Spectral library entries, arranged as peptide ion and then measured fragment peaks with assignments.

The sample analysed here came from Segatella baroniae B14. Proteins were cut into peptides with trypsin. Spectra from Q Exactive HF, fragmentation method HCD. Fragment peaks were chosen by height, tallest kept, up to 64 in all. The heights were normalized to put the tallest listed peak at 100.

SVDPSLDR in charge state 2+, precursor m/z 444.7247
65.255	3	?
70.066	13	immonium P
72.081	11	immonium V
73.048	1	?
84.045	1	?
84.081	4	?
86.097	18	immonium L/I
87.056	5	?
91.058	2	?
101.071	1	?
110.072	6	?
114.092	5	?
120.081	1	?
129.102	6	?
130.087	2	?
136.076	2	?
141.102	1	?
147.113	3	?
149.045	1	?
159.113	100	a2
167.056	3	?
169.097	1	b2-H2O
173.129	4	int SL-CO
175.119	14	y1
185.092	5	int PS
187.108	27	b2
199.181	4	?
201.124	2	int SL
213.087	2	int DP
215.103	2	int VD
226.118	1	?
257.138	1	?
258.143	1	?
272.171	2	?
285.132	2	?
290.145	3	y2
294.161	16	y5(2+)
302.135	6	b3
313.151	2	?
334.156	2	?
341.018	2	?
351.673	2	y6(2+)
359.029	13	?
387.225	2	?
387.726	4	?
403.230	3	y3
413.202	1	int DPSL
490.262	10	y4
569.306	2	y5-H2O
570.291	2	y5-NH3
587.315	66	y5
661.368	2	?
702.342	13	y6
Assignment confidence: 99%

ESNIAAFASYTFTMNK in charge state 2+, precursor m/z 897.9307
129.102	17	y1-H2O
136.076	23	immonium Y
147.113	18	y1
159.092	30	?
171.113	17	?
175.120	19	?
187.144	37	?
199.108	26	?
215.140	14	?
237.123	16	?
282.145	13	?
288.203	57	?
300.154	17	?
313.114	26	b3-H2O
330.167	15	?
331.125	23	b3
389.247	13	?
398.203	13	?
444.211	13	b4
488.318	12	?
493.246	20	y4
547.286	43	?
640.312	15	y5
660.369	27	?
674.425	19	?
675.419	13	?
731.407	56	?
741.370	17	y6
788.414	46	?
789.421	62	?
802.444	68	?
837.485	33	?
856.453	57	?
873.482	89	?
882.414	21	?
904.419	12	y7
950.572	30	?
951.576	34	?
958.523	18	?
959.526	34	?
991.456	22	y8
1020.547	100	?
1062.473	22	y9
1078.627	39	?
1079.629	57	?
1091.587	77	?
1145.610	18	?
1146.607	19	?
1187.579	13	?
1191.698	13	?
1192.715	37	?
1209.559	38	y10
1232.646	23	?
1233.635	35	?
1280.596	34	y11
1306.760	22	?
1336.671	34	?
1351.639	49	y12
1362.778	19	?
1363.777	55	?
1465.708	14	?
1494.823	33	?
1580.730	23	?
1595.858	27	?
Assignment confidence: 90%

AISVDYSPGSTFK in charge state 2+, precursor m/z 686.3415
101.071	3	?
110.071	4	?
111.269	3	?
120.081	7	immonium F
129.102	11	y1-H2O
130.086	6	y1-NH3
136.076	18	immonium Y
147.112	9	y1
157.133	100	a2
159.113	41	int SV-CO
169.133	7	?
175.119	7	?
183.112	3	int IS-H2O
185.128	44	b2
186.087	4	?
187.107	15	int SV
197.127	4	?
201.123	4	int IS
242.113	4	int SPG
251.102	8	int YS
254.149	33	b3-H2O
272.160	22	b3
279.098	8	int DY
294.179	6	y2
302.134	19	int SVD
325.151	3	?
325.222	5	?
343.161	3	int PGST
350.134	4	?
353.219	6	b4-H2O
359.029	3	?
361.026	3	?
366.130	3	int DYS
389.216	3	?
395.230	8	y3
404.193	3	?
427.193	3	?
444.220	15	?
472.216	4	?
482.262	5	y4
490.230	4	int PGSTF
492.241	3	?
508.239	3	?
520.259	4	?
539.283	5	y5
557.304	19	?
602.279	3	?
618.324	8	y6-H2O
633.338	3	?
636.334	96	y6
705.357	4	y7-H2O
723.366	43	y7
727.409	4	?
734.385	3	?
862.443	9	?
868.415	4	y8-H2O
886.428	45	y8
975.528	5	?
983.447	6	y9-H2O
1001.456	68	y9
1082.556	4	?
1100.525	16	y10
1169.548	4	y11-H2O
1187.557	48	y11
Assignment confidence: 99%

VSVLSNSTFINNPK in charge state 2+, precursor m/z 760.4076
129.102	6	y1-H2O
136.076	14	?
147.113	6	y1
159.113	18	a2
169.097	8	b2-H2O
175.118	7	?
185.165	13	int VL-CO
187.107	34	b2
201.123	8	int LS
202.083	4	int SN
213.159	9	int VL
223.144	5	?
233.095	5	?
244.165	25	y2
251.102	33	?
268.165	95	b3-H2O
279.097	43	?
282.180	6	int SVL-H2O
286.122	7	?
286.175	29	b3
300.191	11	int SVL
304.130	5	?
341.182	6	y3-NH3
350.134	40	?
355.197	4	?
358.208	17	y3
369.212	8	?
371.264	9	a4
399.259	5	b4
433.171	10	?
455.224	12	y4-NH3
472.251	34	y4
519.215	4	?
546.259	6	?
564.208	9	?
568.307	5	y5-NH3
582.220	4	?
585.335	26	y5
587.278	8	?
604.304	63	?
609.316	5	y11-NH3(2+)
632.302	5	?
650.312	4	?
677.307	4	?
700.384	5	?
732.404	27	y6
742.410	8	?
743.395	11	?
767.367	17	?
824.388	96	?
833.451	30	y7
903.453	4	y8-NH3
920.482	38	y8
937.472	32	?
1017.500	8	y9-NH3
1034.524	42	y9
1038.520	38	?
1103.549	7	y10-H2O
1104.534	21	y10-NH3
1121.556	100	y10
1169.564	12	?
1217.613	9	y11-NH3
1234.640	35	y11
1240.589	4	?
Assignment confidence: 99%